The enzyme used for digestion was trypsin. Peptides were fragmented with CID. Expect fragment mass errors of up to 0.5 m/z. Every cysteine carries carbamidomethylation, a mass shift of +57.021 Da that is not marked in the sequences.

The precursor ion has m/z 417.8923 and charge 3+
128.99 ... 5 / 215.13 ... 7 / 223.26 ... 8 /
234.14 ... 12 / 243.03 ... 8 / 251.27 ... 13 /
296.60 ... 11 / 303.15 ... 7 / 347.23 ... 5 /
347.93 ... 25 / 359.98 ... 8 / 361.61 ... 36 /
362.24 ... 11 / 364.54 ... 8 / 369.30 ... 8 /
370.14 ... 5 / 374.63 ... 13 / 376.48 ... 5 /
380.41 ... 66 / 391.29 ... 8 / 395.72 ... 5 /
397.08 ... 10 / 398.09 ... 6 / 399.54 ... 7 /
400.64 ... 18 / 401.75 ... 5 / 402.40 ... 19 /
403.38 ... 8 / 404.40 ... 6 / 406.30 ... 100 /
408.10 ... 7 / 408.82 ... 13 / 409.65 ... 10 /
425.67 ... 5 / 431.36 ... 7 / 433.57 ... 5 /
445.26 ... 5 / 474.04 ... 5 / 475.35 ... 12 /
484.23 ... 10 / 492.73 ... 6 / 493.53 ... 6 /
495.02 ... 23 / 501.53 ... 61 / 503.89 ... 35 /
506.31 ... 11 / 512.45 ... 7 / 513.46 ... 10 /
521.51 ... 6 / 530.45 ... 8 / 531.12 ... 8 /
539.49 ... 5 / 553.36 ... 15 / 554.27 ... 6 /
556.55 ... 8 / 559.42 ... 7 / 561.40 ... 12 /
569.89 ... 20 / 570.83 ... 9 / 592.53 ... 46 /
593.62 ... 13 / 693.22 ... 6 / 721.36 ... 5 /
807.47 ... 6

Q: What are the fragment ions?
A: 303.15: y(3) +GVK | 402.40: y(4) +V | 530.45: y(5) +Q | 347.23: y(6)++ +Y | 807.47: y(7) +N | 501.53: y(9)++ +GH | 569.89: y(10)++ +H | 380.41: y(10)+++ | 251.27: b(2) +LH | 445.26: b(4) +GH | 559.42: b(5) +N | 361.61: b(6)++ +Y | 425.67: b(7)++ +Q | 475.35: b(8)++ +V | 503.89: b(9)++ +G | 553.36: b(10)++ +V | 369.30: b(10)+++ | 223.26: b(4)++ or a(2)

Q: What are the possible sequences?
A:
1) LHGHNYQVGVK | almost certain

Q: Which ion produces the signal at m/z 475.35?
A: The ion b(8)++ accounts for m/z 475.35: the first 8 residues (LHGHNYQV), charge 2+.

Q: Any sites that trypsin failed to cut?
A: None were missed.

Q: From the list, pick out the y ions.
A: y3, y4, y5, y6, y7, y9 and y10.